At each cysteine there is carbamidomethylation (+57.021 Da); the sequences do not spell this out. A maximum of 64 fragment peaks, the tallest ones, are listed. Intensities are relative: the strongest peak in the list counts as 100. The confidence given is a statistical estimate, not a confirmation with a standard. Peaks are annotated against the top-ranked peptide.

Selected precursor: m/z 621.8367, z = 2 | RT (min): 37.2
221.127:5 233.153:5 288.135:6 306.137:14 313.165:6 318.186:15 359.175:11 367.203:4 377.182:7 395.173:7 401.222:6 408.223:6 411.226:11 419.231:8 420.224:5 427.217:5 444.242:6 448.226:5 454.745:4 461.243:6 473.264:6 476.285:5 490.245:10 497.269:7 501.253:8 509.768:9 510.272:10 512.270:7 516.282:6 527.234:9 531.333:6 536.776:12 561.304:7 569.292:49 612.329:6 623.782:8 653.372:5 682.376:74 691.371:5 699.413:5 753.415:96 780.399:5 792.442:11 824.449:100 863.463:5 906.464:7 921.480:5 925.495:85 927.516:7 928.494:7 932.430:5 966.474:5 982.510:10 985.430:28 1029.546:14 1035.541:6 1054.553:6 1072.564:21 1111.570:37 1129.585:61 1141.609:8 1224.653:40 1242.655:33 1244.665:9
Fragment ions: {"y3 +TYK": 411.226, "y4 +T": 512.270, "y5 +G": 569.292, "y6 +L": 682.376, "y7 +A": 753.415, "y8 +A": 824.449, "y9 +T": 925.495, "y10 +F": 1072.564, "y11 +G": 1129.585, "b3 +IGF": 318.186, "b4 +T": 419.231, "b6 +AA": 561.304, "y9-NH3++": 454.745, "y10-H2O": 1054.553, "y11-H2O": 1111.570, "b4-H2O": 401.222, "int(GFTA)": 377.182}
Peptide call: IGFTAALGTTYK 0.99
Molecular formula: C58H91N13O17 | Monoisotopic mass: 1241.6656 Da | Matched intensity: 59% | Backbone bonds with an ion: 9 of 11 | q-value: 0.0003 | Protein match: Outer membrane protein beta-barrel domain-containing protein (Fjoh_1311, A5FKD0) | Organism: Flavobacterium johnsoniae

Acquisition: Taxonomy: Flavobacterium johnsoniae. Peptides were produced with trypsin as the protease. Recorded on timsTOF Pro.